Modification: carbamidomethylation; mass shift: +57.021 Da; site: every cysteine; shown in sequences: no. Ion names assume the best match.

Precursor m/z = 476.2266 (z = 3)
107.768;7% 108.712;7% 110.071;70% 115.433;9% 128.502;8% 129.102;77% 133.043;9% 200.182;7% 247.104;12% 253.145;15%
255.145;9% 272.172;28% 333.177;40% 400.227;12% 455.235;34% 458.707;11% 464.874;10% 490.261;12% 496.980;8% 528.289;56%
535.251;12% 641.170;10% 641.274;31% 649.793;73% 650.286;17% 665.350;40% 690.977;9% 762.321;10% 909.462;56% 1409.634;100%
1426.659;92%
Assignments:
y2 +PR	272.172
y3 +Q	400.227
y4 +Q	528.289
y5 +H	665.350
y5²⁺	333.177
y7 +PF	909.462
y7²⁺	455.235
y8²⁺ +C	535.251
y10²⁺ +DN	649.793
b6	762.321
y2-NH3	255.145
y10-NH3²⁺	641.274
precursor	1426.659
imm(H)	110.071
imm(C(cam))	133.043
Peptide matches:
- KDNCPFHQQPR	high
Modified residues: only the fixed ones
Precursor error: +0.6 ppm
Matched intensity: 64%
Source protein: Uncharacterized protein (NEMVEDRAFT_v1g236715, A7RX67)
Location: 295-305
Protein's organism: Nematostella vectensis
Order not shown by the fragments: D2-N3, P5-F6, P10-R11

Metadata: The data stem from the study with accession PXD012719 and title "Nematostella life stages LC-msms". Origin (species): Nematostella vectensis. Digestion enzyme: trypsin. The measurements were made on Q Exactive. Multiply charged fragments may be listed at their singly charged m/z, since the data were charge-deconvoluted.